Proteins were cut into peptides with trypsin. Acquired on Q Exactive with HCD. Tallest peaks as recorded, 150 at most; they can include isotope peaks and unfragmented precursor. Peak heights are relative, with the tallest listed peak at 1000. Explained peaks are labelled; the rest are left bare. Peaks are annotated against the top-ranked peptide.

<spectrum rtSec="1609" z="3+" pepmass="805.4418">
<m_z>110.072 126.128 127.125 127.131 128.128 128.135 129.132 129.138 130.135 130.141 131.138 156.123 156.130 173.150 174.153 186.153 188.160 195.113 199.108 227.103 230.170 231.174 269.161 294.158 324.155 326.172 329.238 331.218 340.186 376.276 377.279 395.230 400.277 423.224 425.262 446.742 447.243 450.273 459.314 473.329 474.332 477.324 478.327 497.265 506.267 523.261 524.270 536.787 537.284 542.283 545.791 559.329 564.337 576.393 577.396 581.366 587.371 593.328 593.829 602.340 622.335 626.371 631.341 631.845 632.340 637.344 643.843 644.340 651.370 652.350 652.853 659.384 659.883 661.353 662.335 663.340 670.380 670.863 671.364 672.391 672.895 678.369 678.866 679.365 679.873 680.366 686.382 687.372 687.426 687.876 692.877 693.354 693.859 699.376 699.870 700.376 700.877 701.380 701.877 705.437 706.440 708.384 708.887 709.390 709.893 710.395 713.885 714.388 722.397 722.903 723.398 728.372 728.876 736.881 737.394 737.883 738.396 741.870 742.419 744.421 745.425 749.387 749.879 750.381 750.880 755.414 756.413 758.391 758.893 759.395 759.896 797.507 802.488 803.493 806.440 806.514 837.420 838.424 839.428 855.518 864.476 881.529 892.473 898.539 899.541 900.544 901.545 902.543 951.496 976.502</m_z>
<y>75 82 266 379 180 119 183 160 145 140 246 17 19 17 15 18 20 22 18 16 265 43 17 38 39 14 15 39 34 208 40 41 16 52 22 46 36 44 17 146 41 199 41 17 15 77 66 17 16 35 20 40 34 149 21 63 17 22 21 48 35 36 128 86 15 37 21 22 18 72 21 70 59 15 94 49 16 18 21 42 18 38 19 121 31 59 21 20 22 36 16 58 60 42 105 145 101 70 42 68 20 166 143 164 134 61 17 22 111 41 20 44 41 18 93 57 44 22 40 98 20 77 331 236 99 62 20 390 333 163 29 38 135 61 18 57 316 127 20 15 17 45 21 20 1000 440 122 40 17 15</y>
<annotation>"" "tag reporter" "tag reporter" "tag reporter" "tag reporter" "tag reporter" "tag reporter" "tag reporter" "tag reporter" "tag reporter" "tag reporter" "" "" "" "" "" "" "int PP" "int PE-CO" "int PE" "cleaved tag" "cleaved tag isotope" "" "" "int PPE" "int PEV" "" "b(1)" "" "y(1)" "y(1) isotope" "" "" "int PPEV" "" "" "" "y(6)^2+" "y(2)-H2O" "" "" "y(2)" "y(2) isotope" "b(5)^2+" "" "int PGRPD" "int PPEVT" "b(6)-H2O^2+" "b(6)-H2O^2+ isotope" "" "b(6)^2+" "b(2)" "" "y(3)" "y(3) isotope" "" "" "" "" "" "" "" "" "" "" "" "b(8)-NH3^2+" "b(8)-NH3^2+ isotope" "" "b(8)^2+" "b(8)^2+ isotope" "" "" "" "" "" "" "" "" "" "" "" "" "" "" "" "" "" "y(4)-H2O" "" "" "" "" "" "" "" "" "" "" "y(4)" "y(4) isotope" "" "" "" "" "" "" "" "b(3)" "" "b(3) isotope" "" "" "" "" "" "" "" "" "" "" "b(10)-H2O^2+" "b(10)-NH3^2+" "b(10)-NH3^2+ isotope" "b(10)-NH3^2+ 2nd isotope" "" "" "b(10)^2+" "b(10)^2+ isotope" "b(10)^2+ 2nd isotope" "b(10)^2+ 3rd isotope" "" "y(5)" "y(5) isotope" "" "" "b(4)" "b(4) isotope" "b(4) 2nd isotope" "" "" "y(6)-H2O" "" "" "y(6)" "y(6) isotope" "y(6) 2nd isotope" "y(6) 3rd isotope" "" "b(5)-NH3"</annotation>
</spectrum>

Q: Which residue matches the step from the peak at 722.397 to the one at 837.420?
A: Observed 115.023, residue mass 115.027, matched to aspartate (D).

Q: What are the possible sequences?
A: [TMT6plex]-TK[Succinyl]YDRPGRPDPPEVTK[TMT6plex] (90%)

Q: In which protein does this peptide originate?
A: Titin (Ttn, A2ASS6), residues 20180 to 20195.

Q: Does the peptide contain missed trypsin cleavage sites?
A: The peptide contains none.